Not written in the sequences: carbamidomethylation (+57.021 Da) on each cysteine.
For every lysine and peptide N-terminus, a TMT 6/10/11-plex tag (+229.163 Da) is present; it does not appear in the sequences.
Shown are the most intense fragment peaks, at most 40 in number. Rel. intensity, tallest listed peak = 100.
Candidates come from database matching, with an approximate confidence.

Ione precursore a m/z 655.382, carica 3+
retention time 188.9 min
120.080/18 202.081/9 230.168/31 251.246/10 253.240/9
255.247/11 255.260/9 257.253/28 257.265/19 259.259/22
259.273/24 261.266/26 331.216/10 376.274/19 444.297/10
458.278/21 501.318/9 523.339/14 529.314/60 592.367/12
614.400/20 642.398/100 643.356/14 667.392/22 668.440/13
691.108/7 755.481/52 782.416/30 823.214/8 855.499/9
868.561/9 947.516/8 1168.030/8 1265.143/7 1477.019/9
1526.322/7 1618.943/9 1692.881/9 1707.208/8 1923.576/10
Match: LN[Deamidated]AIILSNIDGSFK (confidence 98%)
PTMs: deamidation on N2 | Chemical formula: C84[13C]8H152N18[15N]2O26 | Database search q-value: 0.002 | Taxon: Mytilus galloprovincialis | Observed mass: 1963.124 Da
Identified fragments: imm F = 120.080, SN internal = 202.081, whole tag = 230.168, y1 = 376.274, b2 = 458.278, a3 = 501.318, y2 = 523.339, b3 = 529.314, y3-H2O = 592.367, a4 = 614.400, b4 = 642.398, y4 = 667.392, b5 = 755.481, y5 = 782.416, b6 = 868.561

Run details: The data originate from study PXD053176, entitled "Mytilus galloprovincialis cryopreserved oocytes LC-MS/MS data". The biological source of the sample is Mytilus galloprovincialis. Sample details: material: oocytes; multiplexed conditions: seawater control, DMSO 1.5 M, ethylene glycol 1.5 M, each cryoprotectant with flash freezing or monitored slow freezing; fraction: 7. Digestion: trypsin. Data acquired on LTQ Orbitrap Elite.